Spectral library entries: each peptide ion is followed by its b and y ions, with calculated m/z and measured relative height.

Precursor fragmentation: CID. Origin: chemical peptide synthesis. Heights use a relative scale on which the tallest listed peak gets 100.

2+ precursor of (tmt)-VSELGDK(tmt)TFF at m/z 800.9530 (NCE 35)
- 1272.667;42 <y9>
- 1187.704;1 <b7>
- 1185.635;6 <y8>
- 1056.593;28 <y7>
- 943.509;29 <y6>
- 886.487;7 <y5>
- 830.446;97 <b6>
- 771.460;100 <y4>
- 718.414;63 <b9^2+>
- 715.419;8 <b5>
- 658.397;15 <b4>
- 644.879;27 <b8^2+>
- 636.837;5 <y9^2+>
- 594.355;16 <b7^2+>
- 593.321;2 <y8^2+>
- 545.313;31 <b3>
- 472.258;3 <y6^2+>
- 416.271;8 <b2>
- 329.239;15 <b1>

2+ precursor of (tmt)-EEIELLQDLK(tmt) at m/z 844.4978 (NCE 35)
- 1329.783;7 <y9>
- 1312.720;9 <b9>
- 1200.740;57 <y8>
- 1199.636;57 <b8>
- 1087.656;16 <y7>
- 1084.609;10 <b7>
- 958.613;24 <y6>
- 956.550;25 <b6>
- 845.529;3 <y5>
- 843.466;1 <b5>
- 732.445;26 <y4>
- 730.382;60 <b4>
- 604.387;19 <y3>
- 601.339;20 <b3>
- 489.360;100 <y2>
- 488.255;35 <b2>
- 376.276;20 <y1>
- 359.213;13 <b1>

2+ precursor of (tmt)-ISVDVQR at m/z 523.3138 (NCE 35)
- 871.509;13 <b6>
- 743.450;12 <b5>
- 703.373;15 <y6>
- 644.382;100 <b4>
- 616.341;2 <y5>
- 529.355;2 <b3>
- 517.273;2 <y4>
- 430.286;4 <b2>
- 402.246;82 <y3>
- 343.254;8 <b1>
- 175.119;7 <y1>

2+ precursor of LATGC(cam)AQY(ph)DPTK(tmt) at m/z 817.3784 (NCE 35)
- 1348.581;1 <y9>
- 1291.559;1 <y8>
- 1258.481;5 <b11>
- 1131.528;27 <y7>
- 1060.380;46 <b9>
- 945.354;15 <b8>
- 932.433;37 <y5>
- 760.836;8 <y11^2+>
- 725.318;66 <y10^2+>
- 702.324;10 <b7>
- 689.403;47 <y4>
- 674.794;21 <y9^2+>
- 646.283;10 <y8^2+>
- 574.376;100 <y3>
- 566.268;6 <y7^2+>
- 530.749;5 <y6^2+>
- 503.228;4 <b5>
- 477.323;3 <y2>
- 376.276;18 <y1>

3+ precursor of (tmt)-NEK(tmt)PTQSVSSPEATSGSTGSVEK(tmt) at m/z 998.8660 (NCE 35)
- 1915.017;2 <b14>
- 1838.918;6 <y17>
- 1813.970;2 <b13>
- 1751.886;2 <y16>
- 1742.932;4 <b12>
- 1652.818;26 <y15>
- 1565.786;16 <y14>
- 1516.837;33 <b10>
- 1478.754;62 <y13>
- 1429.805;15 <b9>
- 1381.701;7 <y12>
- 1342.773;20 <b8>
- 1326.192;6 <y22^2+>
- 1310.161;16 <b22^2+>
- 1252.658;30 <y11>
- 1243.705;6 <b7>
- 1196.106;10 <b20^2+>
- 1181.621;60 <y10>
- 1156.673;11 <b6>
- 1152.590;2 <b19^2+>
- 1083.042;8 <y20^2+>
- 1080.573;55 <y9>
- 1073.555;34 <b17^2+>
- 1034.516;2 <y19^2+>
- 1030.039;18 <b16^2+>
- 1028.614;4 <b5>
- 993.541;9 <y8>
- 983.992;20 <y18^2+>
- 958.012;43 <b14^2+>
- 936.520;41 <y7>
- 927.566;4 <b4>
- 919.963;13 <y17^2+>
- 871.970;100 <b12^2+>
- 849.488;38 <y6>
- 830.514;30 <b3>
- 807.449;4 <b11^2+>
- 783.396;6 <y14^2+>
- 758.922;62 <b10^2+>
- 748.440;51 <y5>
- 739.880;41 <y13^2+>
- 715.406;68 <b9^2+>
- 691.419;22 <y4>
- 671.890;37 <b8^2+>
- 626.833;2 <y11^2+>
- 622.356;33 <b7^2+>
- 604.387;21 <y3>
- 591.314;3 <y10^2+>
- 578.840;21 <b6^2+>
- 540.790;1 <y9^2+>
- 514.811;5 <b5^2+>
- 505.318;30 <y2>
- 497.274;2 <y8^2+>
- 473.256;14 <b2>
- 468.764;3 <y7^2+>
- 464.287;2 <b4^2+>
- 425.248;1 <y6^2+>
- 415.760;9 <b3^2+>
- 376.276;23 <y1>
- 344.213;4 <b1>

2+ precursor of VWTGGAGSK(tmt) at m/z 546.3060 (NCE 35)
- 806.457;96 <y7>
- 716.336;9 <b8>
- 705.409;53 <y6>
- 648.388;26 <y5>
- 629.304;10 <b7>
- 591.366;22 <y4>
- 572.283;32 <b6>
- 520.329;100 <y3>
- 501.246;11 <b5>
- 496.772;14 <y8^2+>
- 463.308;32 <y2>
- 444.224;6 <b4>
- 403.732;63 <y7^2+>
- 387.203;18 <b3>
- 376.276;38 <y1>
- 353.208;1 <y6^2+>
- 324.698;2 <y5^2+>
- 286.155;37 <b2>

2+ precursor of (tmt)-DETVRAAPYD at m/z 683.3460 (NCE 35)
- 1069.584;4 <b8>
- 1021.495;36 <y9>
- 972.531;21 <b7>
- 901.494;11 <b6>
- 892.452;30 <y8>
- 830.457;9 <b5>
- 791.405;9 <y7>
- 692.336;8 <y6>
- 616.827;100 <b9^2+>
- 575.287;17 <b3>
- 536.235;4 <y5>
- 535.296;40 <b8^2+>
- 511.251;9 <y9^2+>
- 486.769;40 <b7^2+>
- 474.240;23 <b2>
- 465.198;11 <y4>
- 451.251;23 <b6^2+>
- 415.732;34 <b5^2+>
- 396.206;2 <y7^2+>
- 394.161;36 <y3>
- 346.672;6 <y6^2+>
- 345.197;26 <b1>
- 297.108;8 <y2>

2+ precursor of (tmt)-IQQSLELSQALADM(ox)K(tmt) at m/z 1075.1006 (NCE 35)
- 1806.947;8 <y14>
- 1773.925;9 <b14>
- 1678.888;8 <y13>
- 1626.890;100 <b13>
- 1550.830;13 <y12>
- 1511.863;23 <b12>
- 1463.798;11 <y11>
- 1440.826;33 <b11>
- 1350.714;15 <y10>
- 1327.742;31 <b10>
- 1256.705;19 <b9>
- 1221.671;26 <y9>
- 1128.646;24 <b8>
- 1108.587;30 <y8>
- 1041.614;47 <b7>
- 1021.555;66 <y7>
- 928.530;56 <b6>
- 893.496;18 <y6>
- 839.948;2 <y13^2+>
- 822.459;16 <y5>
- 799.488;24 <b5>
- 732.402;2 <y11^2+>
- 709.375;22 <y4>
- 686.403;16 <b4>
- 675.860;2 <y10^2+>
- 638.338;17 <y3>
- 599.371;18 <b3>
- 523.311;49 <y2>
- 471.313;13 <b2>
- 376.276;13 <y1>
- 343.254;9 <b1>

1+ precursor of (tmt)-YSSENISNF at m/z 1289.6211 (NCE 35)
- 1124.542;65 <b8>
- 1010.499;44 <b7>
- 923.467;97 <b6>
- 897.395;2 <y8>
- 810.363;100 <y7>
- 696.340;35 <b4>
- 567.298;8 <b3>
- 480.245;8 <y4>
- 393.234;6 <b1>

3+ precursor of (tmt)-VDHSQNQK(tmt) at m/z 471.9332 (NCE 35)
- 833.468;3 <y5>
- 796.415;6 <b5>
- 746.436;9 <y4>
- 668.357;28 <b4>
- 618.377;100 <y3>
- 581.324;75 <b3>
- 543.281;2 <y7^2+>
- 519.762;48 <b7^2+>
- 504.334;43 <y2>
- 485.767;12 <y6^2+>
- 455.733;43 <b6^2+>
- 444.266;32 <b2>
- 417.238;25 <y5^2+>
- 398.711;46 <b5^2+>
- 376.276;78 <y1>
- 373.722;9 <y4^2+>
- 334.682;31 <b4^2+>
- 329.239;2 <b1>
- 309.692;8 <y3^2+>
- 291.166;20 <b3^2+>
- 252.671;5 <y2^2+>

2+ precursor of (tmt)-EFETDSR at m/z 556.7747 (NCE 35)
- 938.430;2 <b6>
- 851.398;100 <b5>
- 754.337;3 <y6>
- 736.371;2 <b4>
- 635.324;7 <b3>
- 607.268;1 <y5>
- 506.281;2 <b2>
- 478.226;4 <y4>
- 359.213;2 <b1>
- 262.151;62 <y2>
- 175.119;2 <y1>

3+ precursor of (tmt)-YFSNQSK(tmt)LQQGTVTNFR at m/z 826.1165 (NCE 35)
- 1607.907;2 <y12>
- 1554.868;2 <b9>
- 1520.875;2 <y11>
- 1426.809;2 <b8>
- 1313.725;3 <b7>
- 1163.617;31 <y10>
- 1151.615;76 <b16^2+>
- 1078.081;34 <b15^2+>
- 1050.533;34 <y9>
- 1042.558;93 <y16^2+>
- 1021.060;8 <b14^2+>
- 970.536;31 <b13^2+>
- 969.024;49 <y15^2+>
- 956.468;16 <b6>
- 925.508;16 <y14^2+>
- 922.474;50 <y8>
- 921.002;47 <b12^2+>
- 870.478;36 <b11^2+>
- 869.435;26 <b5>
- 868.486;8 <y13^2+>
- 841.967;32 <b10^2+>
- 804.457;33 <y12^2+>
- 794.416;76 <y7>
- 777.938;100 <b9^2+>
- 760.941;9 <y11^2+>
- 741.377;16 <b4>
- 737.394;11 <y6>
- 713.908;44 <b8^2+>
- 657.366;48 <b7^2+>
- 636.346;12 <y5>
- 627.334;11 <b3>
- 540.302;20 <b2>
- 537.278;19 <y4>
- 461.741;1 <y8^2+>
- 436.230;5 <y3>
- 397.711;1 <y7^2+>
- 393.234;29 <b1>
- 322.187;4 <y2>

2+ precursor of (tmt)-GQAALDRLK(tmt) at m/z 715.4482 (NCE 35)
- 1143.705;3 <y8>
- 1054.621;6 <b8>
- 1015.646;10 <y7>
- 944.609;10 <y6>
- 941.537;7 <b7>
- 873.572;7 <y5>
- 785.435;100 <b6>
- 760.488;6 <y4>
- 670.409;10 <b5>
- 645.461;94 <y3>
- 572.356;1 <y8^2+>
- 557.324;15 <b4>
- 527.814;4 <b8^2+>
- 508.327;3 <y7^2+>
- 489.360;11 <y2>
- 486.287;11 <b3>
- 471.272;10 <b7^2+>
- 415.250;12 <b2>
- 376.276;14 <y1>
- 287.192;6 <b1>